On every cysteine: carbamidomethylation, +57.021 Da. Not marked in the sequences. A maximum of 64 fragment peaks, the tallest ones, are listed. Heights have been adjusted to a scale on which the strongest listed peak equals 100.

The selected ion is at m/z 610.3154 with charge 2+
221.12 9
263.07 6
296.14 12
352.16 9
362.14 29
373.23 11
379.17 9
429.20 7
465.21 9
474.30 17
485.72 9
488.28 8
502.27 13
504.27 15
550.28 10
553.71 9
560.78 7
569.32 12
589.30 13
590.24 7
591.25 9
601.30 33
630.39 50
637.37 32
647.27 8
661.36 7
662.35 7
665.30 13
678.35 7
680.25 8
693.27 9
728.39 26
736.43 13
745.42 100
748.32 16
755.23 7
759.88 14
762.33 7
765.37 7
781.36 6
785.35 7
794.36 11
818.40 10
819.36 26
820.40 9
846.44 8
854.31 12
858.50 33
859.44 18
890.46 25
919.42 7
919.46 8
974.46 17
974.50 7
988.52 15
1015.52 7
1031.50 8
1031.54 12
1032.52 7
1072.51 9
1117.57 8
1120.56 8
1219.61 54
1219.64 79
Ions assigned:
mz,ion
745.42,y7
630.39,y6
858.50,y8
362.14,b3
728.39,y7-17
474.30,y4
647.27,b6
1120.56,y10
590.24,b5
560.78,y10(2+)
Matches:
* VDM(ox)LDGVTVVR	very strong
Mods: oxidation on M3 | Calculated monoisotopic mass: 1218.6278 Da | Error: -9.5 ppm | Backbone bonds with an ion: 6 of 10 | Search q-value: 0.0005 | From protein: 60S ribosomal protein L9-1 (LOC104248939, A0A1U7YNN3) | Protein positions: 129-139 | Neutral mass: 1218.616 Da

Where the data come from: The sample is from Nicotiana benthamiana. Recorded for this sample: material: leaf; treatment: TurboID-EYFP-p14 (bait); extract: streptavidin enrichment of biotinylated proteins; dose: 200 µM biotin; time: 40 h post-infiltration plus 6 h biotin; method: timsTOF Pro 2, DDA. The protease used was trypsin.